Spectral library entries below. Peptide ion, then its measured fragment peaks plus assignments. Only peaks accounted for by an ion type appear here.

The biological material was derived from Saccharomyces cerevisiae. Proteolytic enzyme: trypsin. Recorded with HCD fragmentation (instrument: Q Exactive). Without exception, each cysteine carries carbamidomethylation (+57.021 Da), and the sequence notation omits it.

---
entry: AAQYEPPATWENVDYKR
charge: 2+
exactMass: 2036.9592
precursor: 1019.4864
MZ: [1476.724, 1475.727, 1458.705, 1378.667, 1210.583, 1109.530, 923.420, 794.413, 738.365, 729.358, 689.839, 563.245, 518.223, 466.276, 434.204, 406.208, 293.112, 292.164, 292.128, 271.139, 200.103, 175.118, 143.081, 136.075]
int: [925, 797, 42, 216, 53, 123, 332, 65, 999, 63, 157, 60, 111, 250, 47, 50, 36, 38, 38, 410, 43, 52, 35, 45]
ann: ["y12 iso1", "y12", "y12-NH3", "y11", "y9", "y8", "b16-H2O++", "y6", "y12++", "y12-H2O++", "y11++", "b5", "QYEP internal", "y3", "b4", "a4", "YE internal", "YK internal", "QY internal", "b3", "AQ internal", "y1", "b2", "imm(Y)"]
Confidence: high, 99%

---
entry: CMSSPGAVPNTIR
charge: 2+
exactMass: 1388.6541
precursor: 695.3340
MZ: [1098.585, 1011.554, 924.522, 827.470, 699.411, 600.344, 448.131, 379.108, 361.099, 325.187, 313.149, 292.077, 264.083, 226.118, 175.118, 133.042]
int: [353, 172, 999, 132, 95, 442, 98, 204, 198, 38, 37, 301, 316, 46, 90, 133]
ann: ["y11", "y10", "y9", "y8", "y6", "y5", "b4-H2O", "b3", "b3-H2O", "PGAV internal", "PNT internal", "b2", "a2", "PGA internal", "y1", "a1"]
Confidence: high, 99%

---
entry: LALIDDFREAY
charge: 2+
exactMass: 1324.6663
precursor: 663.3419
MZ: [1212.581, 1141.545, 1073.563, 1028.462, 915.378, 898.355, 897.367, 800.352, 685.326, 538.259, 534.227, 504.254, 433.217, 344.143, 342.200, 298.210, 227.174, 199.179, 185.127, 182.080, 157.133, 136.075, 120.080]
int: [136, 288, 23, 660, 991, 26, 37, 322, 901, 80, 33, 27, 26, 31, 38, 490, 111, 383, 999, 113, 505, 66, 82]
ann: ["y10", "y9", "b9", "y8", "y7", "y7-NH3", "y7-H2O", "y6", "y5", "y4", "DDFR internal", "FREA internal", "FRE internal", "IDD internal", "LID internal", "b3", "LI internal", "LI-CO internal", "b2", "y1", "a2", "imm(Y)", "imm(F)"]
Confidence: high, 99%

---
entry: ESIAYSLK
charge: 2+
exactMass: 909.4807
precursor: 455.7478
MZ: [694.410, 581.328, 510.290, 347.227, 322.138, 312.154, 304.128, 260.196, 217.082, 199.071, 189.086, 147.112, 136.075, 130.086, 129.102]
int: [161, 966, 588, 727, 193, 379, 268, 374, 174, 270, 146, 611, 829, 345, 999]
ann: ["y6", "y5", "y4", "y3", "AYS internal", "b3-H2O", "AYS-H2O internal", "y2", "b2", "b2-H2O", "a2", "y1", "imm(Y)", "y1-NH3", "y1-H2O"]
Confidence: high, 99%